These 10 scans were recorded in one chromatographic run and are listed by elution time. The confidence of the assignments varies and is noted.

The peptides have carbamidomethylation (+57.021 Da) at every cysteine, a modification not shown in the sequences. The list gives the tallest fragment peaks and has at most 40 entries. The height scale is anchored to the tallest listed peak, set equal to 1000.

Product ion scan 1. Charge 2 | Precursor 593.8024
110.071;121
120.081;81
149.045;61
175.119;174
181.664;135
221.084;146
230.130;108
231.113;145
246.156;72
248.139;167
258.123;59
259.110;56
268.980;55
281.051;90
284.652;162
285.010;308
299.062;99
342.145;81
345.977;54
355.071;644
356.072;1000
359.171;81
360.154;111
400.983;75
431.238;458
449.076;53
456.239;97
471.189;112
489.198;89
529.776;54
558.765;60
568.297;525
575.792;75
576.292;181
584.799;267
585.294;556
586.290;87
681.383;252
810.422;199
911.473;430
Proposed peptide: QFTELHGQAR (0.99)
Monoisotopic mass: 1185.5891 Da; Source protein: Possible transcriptional regulatory protein (Rv0348, O06299)
Explained peaks:
| m/z | ion |
|---|---|
| 110.071 | imm. H |
| 120.081 | imm. F |
| 175.119 | y1 |
| 246.156 | y2 |
| 248.139 | a2 |
| 258.123 | b2-H2O |
| 259.110 | b2-NH3 |
| 284.652 | y5 2+ |
| 359.171 | b3-H2O |
| 360.154 | b3-NH3 |
| 431.238 | y4 |
| 456.239 | y8 2+ |
| 489.198 | b4-NH3 |
| 529.776 | y9 2+ |
| 568.297 | y5 |
| 584.799 | prec-H2O 2+ |
| 585.294 | prec-NH3 2+ |
| 681.383 | y6 |
| 810.422 | y7 |
| 911.473 | y8 |

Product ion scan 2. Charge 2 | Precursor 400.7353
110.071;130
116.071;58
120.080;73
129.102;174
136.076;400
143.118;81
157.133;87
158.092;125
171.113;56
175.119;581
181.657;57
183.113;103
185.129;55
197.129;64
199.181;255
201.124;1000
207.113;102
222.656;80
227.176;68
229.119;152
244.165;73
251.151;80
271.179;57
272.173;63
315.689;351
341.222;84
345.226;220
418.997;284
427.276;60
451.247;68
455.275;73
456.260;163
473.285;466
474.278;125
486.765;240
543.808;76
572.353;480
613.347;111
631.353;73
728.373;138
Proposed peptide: DLVQGIR (0.95)
Monoisotopic mass: 799.4552 Da; Source protein: SL1278 acyltransferase Chp1 (chp1, O07801)
Explained peaks:
| m/z | ion |
|---|---|
| 143.118 | int GI-CO |
| 158.092 | y1-NH3 |
| 171.113 | int GI |
| 175.119 | y1 |
| 201.124 | a2 |
| 229.119 | b2 |
| 271.179 | y2-NH3 |
| 345.226 | y3 |
| 455.275 | y4-H2O |
| 456.260 | y4-NH3 |
| 473.285 | y4 |
| 572.353 | y5 |

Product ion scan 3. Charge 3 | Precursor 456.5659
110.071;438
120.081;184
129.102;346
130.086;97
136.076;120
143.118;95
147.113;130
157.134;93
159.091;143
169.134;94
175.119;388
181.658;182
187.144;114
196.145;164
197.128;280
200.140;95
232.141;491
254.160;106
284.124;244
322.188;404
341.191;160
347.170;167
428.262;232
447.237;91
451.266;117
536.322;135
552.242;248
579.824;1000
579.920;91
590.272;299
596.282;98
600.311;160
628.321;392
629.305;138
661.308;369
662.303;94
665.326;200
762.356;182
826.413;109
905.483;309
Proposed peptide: QLLNHTAGWDGR (0.99)
Monoisotopic mass: 1366.6742 Da; Source protein: Possible penicillin-binding protein (Rv1730c, P71988)
Explained peaks:
| m/z | ion |
|---|---|
| 110.071 | imm. H |
| 159.091 | imm. W |
| 175.119 | y1 |
| 232.141 | y2 |
| 347.170 | y3 |
| 451.266 | b4-H2O |
| 590.272 | y5 |
| 661.308 | y6 |
| 762.356 | y7 |

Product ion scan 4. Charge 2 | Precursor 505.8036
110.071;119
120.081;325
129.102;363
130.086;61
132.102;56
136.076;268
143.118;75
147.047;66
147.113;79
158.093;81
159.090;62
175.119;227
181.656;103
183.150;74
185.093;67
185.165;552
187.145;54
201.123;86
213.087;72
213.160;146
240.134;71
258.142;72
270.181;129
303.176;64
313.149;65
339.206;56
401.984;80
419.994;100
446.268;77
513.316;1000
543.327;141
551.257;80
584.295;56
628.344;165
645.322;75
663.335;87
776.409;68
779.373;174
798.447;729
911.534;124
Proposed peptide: VLGIDPIQR (0.99)
Monoisotopic mass: 1009.5920 Da; Source protein: Conserved integral membrane protein YrbE4A. Possible ABC transporter (yrbE4A, O53546)
Explained peaks:
| m/z | ion |
|---|---|
| 158.093 | y1-NH3 |
| 175.119 | y1 |
| 185.093 | int DP-CO |
| 185.165 | a2 |
| 213.087 | int DP |
| 213.160 | b2 |
| 270.181 | b3 |
| 303.176 | y2 |
| 513.316 | y4 |
| 628.344 | y5 |
| 798.447 | y7 |
| 911.534 | y8 |

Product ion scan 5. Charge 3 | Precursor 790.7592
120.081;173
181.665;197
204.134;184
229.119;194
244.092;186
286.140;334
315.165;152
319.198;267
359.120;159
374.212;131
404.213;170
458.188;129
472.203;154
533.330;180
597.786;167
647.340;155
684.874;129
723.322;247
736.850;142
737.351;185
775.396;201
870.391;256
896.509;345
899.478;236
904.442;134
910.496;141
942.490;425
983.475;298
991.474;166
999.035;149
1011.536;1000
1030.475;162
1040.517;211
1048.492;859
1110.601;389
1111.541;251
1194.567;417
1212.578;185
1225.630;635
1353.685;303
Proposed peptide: ILM[Oxidation]LSSNNILSPASGRPLAM[Oxidation]PR (0.60)
Explained peaks:
| m/z | ion |
|---|---|
| 374.212 | b3 |
| 684.874 | y13 2+ |
| 775.396 | b7 |
| 910.496 | y18-CH4SO 2+ |
| 942.490 | y18 2+ |
| 999.035 | y19 2+ |
Likely also present: DWQHGVFIGATLGSEQTAAAEGK, 3+, precursor 791.72. Ions: y2 204.134, y4 404.213, b6 723.322, b7 870.391, y9 904.442, b8 983.475, y10 991.474, y11 1048.492, b11 1212.578

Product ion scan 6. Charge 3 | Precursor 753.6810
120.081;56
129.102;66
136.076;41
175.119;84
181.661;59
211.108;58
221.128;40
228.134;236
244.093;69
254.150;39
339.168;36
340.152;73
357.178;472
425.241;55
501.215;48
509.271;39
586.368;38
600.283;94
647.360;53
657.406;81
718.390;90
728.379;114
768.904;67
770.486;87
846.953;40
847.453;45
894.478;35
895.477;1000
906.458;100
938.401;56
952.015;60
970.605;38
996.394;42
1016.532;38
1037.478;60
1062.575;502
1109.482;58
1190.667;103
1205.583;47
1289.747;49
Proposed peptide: ELADHDADELIVTDTMWER (0.90)
Monoisotopic mass: 2258.0161 Da; Source protein: Cytokinin riboside 5'-monophosphate phosphoribohydrolase (log, O05306)
Explained peaks:
| m/z | ion |
|---|---|
| 175.119 | y1 |
| 938.401 | y7 |
| 996.394 | b9 |
| 1037.478 | y8 |
| 1109.482 | b10 |

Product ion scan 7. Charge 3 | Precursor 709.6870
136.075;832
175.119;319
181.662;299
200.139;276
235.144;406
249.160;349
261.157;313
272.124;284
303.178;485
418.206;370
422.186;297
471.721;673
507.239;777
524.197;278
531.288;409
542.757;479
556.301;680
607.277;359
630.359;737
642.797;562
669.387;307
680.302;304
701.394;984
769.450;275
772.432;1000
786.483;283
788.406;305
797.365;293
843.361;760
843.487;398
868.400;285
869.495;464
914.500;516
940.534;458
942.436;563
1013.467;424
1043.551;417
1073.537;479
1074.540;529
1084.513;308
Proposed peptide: HEAEVGGYVAAEAAAAVLDAGR (0.99)
Monoisotopic mass: 2126.0392 Da; Source protein: Probable hercynylcysteine sulfoxide lyase (egtE, O69668)
Explained peaks:
| m/z | ion |
|---|---|
| 136.075 | imm. Y |
| 175.119 | y1 |
| 272.124 | int AAE |
| 303.178 | y3 |
| 418.206 | y4 |
| 422.186 | b8 2+ |
| 471.721 | b9 2+ |
| 507.239 | b10 2+ |
| 531.288 | y5 |
| 542.757 | b11 2+ |
| 607.277 | b12 2+ |
| 630.359 | y6 |
| 642.797 | b13 2+ |
| 680.302 | b7 |
| 701.394 | y7 |
| 772.432 | y8 |
| 843.361 | b8 |
| 914.500 | y10 |
| 942.436 | b9 |
| 1013.467 | b10 |
| 1043.551 | y11 |
| 1084.513 | b11 |
Likely also present: RALNEFGVEGLATVIPFHR, 3+, precursor 709.39. Ions: y4 556.301, y5 669.387, b7 788.406, y7 869.495, y8 940.534, b10 1073.537

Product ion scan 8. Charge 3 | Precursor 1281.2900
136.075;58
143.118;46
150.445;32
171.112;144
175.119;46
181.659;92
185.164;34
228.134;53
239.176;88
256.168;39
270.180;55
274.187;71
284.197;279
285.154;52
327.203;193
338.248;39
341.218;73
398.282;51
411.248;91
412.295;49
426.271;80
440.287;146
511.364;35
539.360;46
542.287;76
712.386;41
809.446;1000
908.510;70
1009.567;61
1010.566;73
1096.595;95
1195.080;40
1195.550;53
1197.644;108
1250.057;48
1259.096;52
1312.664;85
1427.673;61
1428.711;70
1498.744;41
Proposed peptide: VAIVGVGNCASSLVQGVEYYYNADDTSTVPGLMHVR (0.90)
Monoisotopic mass: 3840.8451 Da; Source protein: Inositol-3-phosphate synthase (ino1, P9WKI1)
Explained peaks:
| m/z | ion |
|---|---|
| 136.075 | imm. Y |
| 143.118 | a2 |
| 171.112 | b2 |
| 175.119 | y1 |
| 228.134 | int VQ |
| 256.168 | int VGV |
| 270.180 | int IVG |
| 274.187 | y2 |
| 284.197 | b3 |
| 285.154 | int VQG |
| 341.218 | int LVQ |
| 411.248 | y3 |
| 412.295 | a5 |
| 440.287 | b5 |
| 511.364 | a6 |
| 539.360 | b6 |
| 542.287 | y4 |
| 712.386 | y6 |
| 809.446 | y7 |
| 908.510 | y8 |
| 1009.567 | y9 |
| 1010.566 | y9 isotope |
| 1096.595 | y10 |
| 1197.644 | y11 |
| 1312.664 | y12 |
| 1427.673 | y13 |
| 1498.744 | y14 |

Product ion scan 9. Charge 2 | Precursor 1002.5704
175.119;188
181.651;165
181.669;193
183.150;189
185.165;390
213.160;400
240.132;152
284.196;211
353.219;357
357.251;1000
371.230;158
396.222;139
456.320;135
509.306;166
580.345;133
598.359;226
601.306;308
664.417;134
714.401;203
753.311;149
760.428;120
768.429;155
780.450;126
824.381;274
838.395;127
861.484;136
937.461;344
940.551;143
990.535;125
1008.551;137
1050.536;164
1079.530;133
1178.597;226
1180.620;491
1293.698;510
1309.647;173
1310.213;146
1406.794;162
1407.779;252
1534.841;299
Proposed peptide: VIASVGAILCQLDAHVPIK (0.99)
Monoisotopic mass: 2003.1238 Da; Source protein: Probable conserved ATP-binding protein ABC transporter (Rv3197, O53343)
Explained peaks:
| m/z | ion |
|---|---|
| 185.165 | a2 |
| 213.160 | b2 |
| 284.196 | b3 |
| 353.219 | b4-H2O |
| 357.251 | y3 |
| 371.230 | b4 |
| 456.320 | y4 |
| 509.306 | b6-H2O |
| 580.345 | b7-H2O |
| 598.359 | b7 |
| 664.417 | y6 |
| 1180.620 | y10 |
| 1293.698 | y11 |
| 1406.794 | y12 |
| 1534.841 | y14 |

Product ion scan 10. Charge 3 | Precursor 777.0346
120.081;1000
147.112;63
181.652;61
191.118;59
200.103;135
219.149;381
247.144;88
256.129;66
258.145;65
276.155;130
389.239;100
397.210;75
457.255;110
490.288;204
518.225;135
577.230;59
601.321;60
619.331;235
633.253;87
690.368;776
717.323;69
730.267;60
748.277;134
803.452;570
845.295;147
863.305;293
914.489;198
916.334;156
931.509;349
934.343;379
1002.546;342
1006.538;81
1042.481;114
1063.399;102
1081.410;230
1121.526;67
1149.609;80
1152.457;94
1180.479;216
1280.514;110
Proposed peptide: FVPGTFDDDDAFAQLAETLEK (0.99)
Monoisotopic mass: 2328.0798 Da; Source protein: Glucose-6-phosphate 1-dehydrogenase 2 (zwf2, P9WN73)
Explained peaks:
| m/z | ion |
|---|---|
| 120.081 | imm. F |
| 147.112 | y1 |
| 200.103 | int AQ |
| 219.149 | a2 |
| 247.144 | b2 |
| 256.129 | int PGT |
| 258.145 | y2-H2O |
| 276.155 | y2 |
| 389.239 | y3 |
| 457.255 | y8-H2O 2+ |
| 490.288 | y4 |
| 518.225 | int PGTFD |
| 601.321 | y5-H2O |
| 619.331 | y5 |
| 633.253 | int PGTFDD |
| 690.368 | y6 |
| 803.452 | y7 |
| 914.489 | y8-NH3 |
| 931.509 | y8 |
| 1002.546 | y9 |
| 1149.609 | y10 |
| 1180.479 | b11 |

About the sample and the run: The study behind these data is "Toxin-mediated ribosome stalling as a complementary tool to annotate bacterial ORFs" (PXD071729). Sample: Mycobacterium tuberculosis H37Rv. The proteins were cleaved with trypsin. The experiment used Orbitrap Eclipse as its mass spectrometer.